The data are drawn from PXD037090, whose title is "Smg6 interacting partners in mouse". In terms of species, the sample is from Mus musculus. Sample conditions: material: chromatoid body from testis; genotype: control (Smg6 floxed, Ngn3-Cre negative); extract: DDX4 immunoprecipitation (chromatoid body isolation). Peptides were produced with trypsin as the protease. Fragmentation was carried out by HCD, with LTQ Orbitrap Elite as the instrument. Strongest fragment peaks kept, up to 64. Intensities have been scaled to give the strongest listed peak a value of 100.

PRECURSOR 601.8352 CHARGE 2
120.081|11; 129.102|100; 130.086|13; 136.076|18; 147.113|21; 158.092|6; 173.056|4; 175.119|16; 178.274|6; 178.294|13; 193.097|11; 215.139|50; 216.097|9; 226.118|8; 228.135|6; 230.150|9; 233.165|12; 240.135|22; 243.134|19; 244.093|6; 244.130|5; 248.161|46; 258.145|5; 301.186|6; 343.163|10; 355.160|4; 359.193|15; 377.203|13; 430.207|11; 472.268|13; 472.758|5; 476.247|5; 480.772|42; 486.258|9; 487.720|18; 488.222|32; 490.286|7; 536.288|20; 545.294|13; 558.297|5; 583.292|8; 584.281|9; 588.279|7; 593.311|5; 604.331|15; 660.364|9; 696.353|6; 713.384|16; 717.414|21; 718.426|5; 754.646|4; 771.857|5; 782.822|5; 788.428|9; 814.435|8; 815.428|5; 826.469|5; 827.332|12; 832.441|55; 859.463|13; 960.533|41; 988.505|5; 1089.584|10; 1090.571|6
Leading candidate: LEKDLNIETK
Confidence: very high
Competing matches: none close
Modified residues: none
Elemental formula: C52H91N13O19
Explained intensity: 65%
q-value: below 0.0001
Protein: Tudor domain-containing protein 6 (Tdrd6, P61407)
Location: 1757-1766
Matched peaks:
  147.11 y_1
  248.16 y_2
  377.20 y_3
  490.29 y_4
  604.33 y_5
  717.41 y_6
  832.44 y_7
  960.53 y_8
  480.77 y_8++
  1089.58 y_9
  545.29 y_9++
  243.13 b_2
  486.26 b_4
  713.38 b_6
  826.47 b_7
  129.10 y_1-H2O
  130.09 y_1-NH3
  230.15 y_2-H2O
  359.19 y_3-H2O
  814.44 y_7-H2O
  536.29 y_9-H2O++
  696.35 b_6-NH3
  215.14 a_2
  228.14 internal LN
  240.14 internal EK-H2O
  244.13 internal KD
  258.15 internal EK
  343.16 internal DLN
Probably mixed in: TNEAQAIETAR, 2+, precursor 602.30. Ions: y_1 175.12, b_2 216.10, y_4 476.25, y_6 660.36, y_7 788.43, y_8 859.46, y_9 988.51